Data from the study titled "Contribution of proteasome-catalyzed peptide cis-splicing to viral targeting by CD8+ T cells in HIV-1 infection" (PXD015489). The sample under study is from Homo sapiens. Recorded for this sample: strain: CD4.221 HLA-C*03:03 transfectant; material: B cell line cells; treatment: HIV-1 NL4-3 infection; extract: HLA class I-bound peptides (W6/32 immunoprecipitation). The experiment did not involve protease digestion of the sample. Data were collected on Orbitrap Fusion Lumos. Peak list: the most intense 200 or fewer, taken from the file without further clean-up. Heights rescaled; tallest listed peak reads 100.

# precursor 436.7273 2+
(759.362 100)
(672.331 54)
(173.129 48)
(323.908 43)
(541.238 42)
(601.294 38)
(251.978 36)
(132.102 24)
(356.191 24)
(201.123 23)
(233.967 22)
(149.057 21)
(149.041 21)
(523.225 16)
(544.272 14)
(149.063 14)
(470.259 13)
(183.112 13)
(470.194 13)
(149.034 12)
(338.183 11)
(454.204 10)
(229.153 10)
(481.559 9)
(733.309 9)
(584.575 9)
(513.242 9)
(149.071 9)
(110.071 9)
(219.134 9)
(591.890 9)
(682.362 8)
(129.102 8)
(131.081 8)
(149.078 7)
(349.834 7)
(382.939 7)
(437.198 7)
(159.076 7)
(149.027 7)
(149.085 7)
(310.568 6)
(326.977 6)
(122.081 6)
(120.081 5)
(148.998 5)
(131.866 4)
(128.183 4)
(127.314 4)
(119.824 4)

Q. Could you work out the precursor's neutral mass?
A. (m/z − 1.00728) × 2 = 871.440 Da.

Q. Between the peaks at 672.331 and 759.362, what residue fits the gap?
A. A difference of 87.031 is observed; it matches serine (S), residue mass 87.032.

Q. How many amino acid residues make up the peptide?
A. Number of residues: 9.

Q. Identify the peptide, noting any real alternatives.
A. ISAGTSHSL (99%)

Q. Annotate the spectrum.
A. 132.10 [y1], 219.13 [y2], 356.19 [y3], 544.27 [y5], 601.29 [y6], 672.33 [y7], 759.36 [y8], 201.12 [b2], 338.18 [y3-H2O], 183.11 [b2-H2O], 173.13 [a2], 131.08 [internal SA-CO], 159.08 [internal SA], 110.07 [imm H]

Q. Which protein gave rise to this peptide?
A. Probable E3 ubiquitin-protein ligase HERC1 (HERC1, Q15751), residues 723 to 731.

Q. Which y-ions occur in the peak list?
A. y1, y2, y3, y5, y6, y7 and y8.

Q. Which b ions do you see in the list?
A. b2.